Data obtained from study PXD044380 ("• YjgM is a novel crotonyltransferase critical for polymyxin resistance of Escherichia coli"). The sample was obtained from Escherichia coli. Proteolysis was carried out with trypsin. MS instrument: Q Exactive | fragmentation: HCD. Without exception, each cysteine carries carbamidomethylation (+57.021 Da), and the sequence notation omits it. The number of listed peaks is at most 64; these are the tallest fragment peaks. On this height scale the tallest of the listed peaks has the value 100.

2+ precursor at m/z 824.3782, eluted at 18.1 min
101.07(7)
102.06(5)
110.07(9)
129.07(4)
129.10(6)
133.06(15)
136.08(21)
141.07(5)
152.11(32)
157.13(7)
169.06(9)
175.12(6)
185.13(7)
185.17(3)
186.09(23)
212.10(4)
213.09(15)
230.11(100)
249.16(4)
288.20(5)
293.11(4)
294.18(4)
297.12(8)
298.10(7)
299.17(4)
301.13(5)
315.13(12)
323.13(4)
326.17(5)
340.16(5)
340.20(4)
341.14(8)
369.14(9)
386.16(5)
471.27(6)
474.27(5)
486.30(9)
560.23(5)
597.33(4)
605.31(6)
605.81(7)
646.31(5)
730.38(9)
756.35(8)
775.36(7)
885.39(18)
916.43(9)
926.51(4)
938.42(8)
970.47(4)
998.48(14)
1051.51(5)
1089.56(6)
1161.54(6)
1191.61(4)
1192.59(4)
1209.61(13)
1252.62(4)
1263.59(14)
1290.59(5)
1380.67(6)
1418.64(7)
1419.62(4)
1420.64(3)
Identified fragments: 133.06 y1 +N; 230.11 y2 +P; 301.13 b2 +HY; 560.23 b4 +MQ; 756.35 b5 +K[Crotonyl]; 885.39 b6 +E; 998.48 b7 +I; 1161.54 b8 +Y; 1290.59 b9 +E; 1418.64 b10 +Q; 212.10 y2-H2O; 213.09 y2-NH3; 340.16 y3-H2O; 341.14 y3-NH3; 293.11 YE internal; 326.17 K[Crotonyl]E internal; 101.07 immonium Q; 102.06 immonium E; 110.07 immonium H; 136.08 immonium Y
ID: HYMQK[Crotonyl]EIYEQPN
Posterior probability: 0.90
Modifications: crotonylation on K5
Mass error: +1.2 ppm
Share of listed intensity explained: 46%
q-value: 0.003
Protein: Glutamine--fructose-6-phosphate aminotransferase [isomerizing] (glmS, Q8XEG2)
Protein positions: 251-262
Observed mass: 1646.742 Da
Cleavage: one end was not made by the enzyme
Order not shown by the fragments: H1-Y2, M3-Q4